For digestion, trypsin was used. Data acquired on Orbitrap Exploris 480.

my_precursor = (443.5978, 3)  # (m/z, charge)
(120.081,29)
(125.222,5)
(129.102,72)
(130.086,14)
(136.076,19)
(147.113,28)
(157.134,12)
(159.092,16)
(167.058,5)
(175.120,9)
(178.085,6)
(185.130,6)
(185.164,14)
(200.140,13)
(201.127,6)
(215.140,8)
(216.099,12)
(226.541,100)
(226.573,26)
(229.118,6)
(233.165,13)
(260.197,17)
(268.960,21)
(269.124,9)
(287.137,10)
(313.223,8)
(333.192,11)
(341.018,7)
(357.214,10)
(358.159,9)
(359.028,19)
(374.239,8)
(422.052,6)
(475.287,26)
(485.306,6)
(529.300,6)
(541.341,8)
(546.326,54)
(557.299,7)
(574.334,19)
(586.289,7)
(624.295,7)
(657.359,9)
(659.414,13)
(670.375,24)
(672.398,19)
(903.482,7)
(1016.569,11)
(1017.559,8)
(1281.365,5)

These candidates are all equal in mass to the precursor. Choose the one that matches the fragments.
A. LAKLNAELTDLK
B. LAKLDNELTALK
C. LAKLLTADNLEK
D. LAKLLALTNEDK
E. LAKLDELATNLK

(E)
Matched b and y fragment ions: 6 for A, 7 for B, 5 for C, 5 for D and 12 for E.

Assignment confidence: 0.99
Annotated peaks: 147.113 (y1 +K), 260.197 (y2 +L), 374.239 (y3 +N), 475.287 (y4 +T), 546.326 (y5 +A), 659.414 (y6 +L), 903.482 (y8 +DE), 1016.569 (y9 +L), 185.130 (b2 +LA), 313.223 (b3 +K), 541.341 (b5 +LD), 670.375 (b6 +E), 129.102 (y1-H2O), 130.086 (y1-NH3), 357.214 (y3-NH3), 529.300 (y5-NH3), 157.134 (a2), 269.124 (internal ATN-H2O), 287.137 (internal ATN), 358.159 (internal LDE)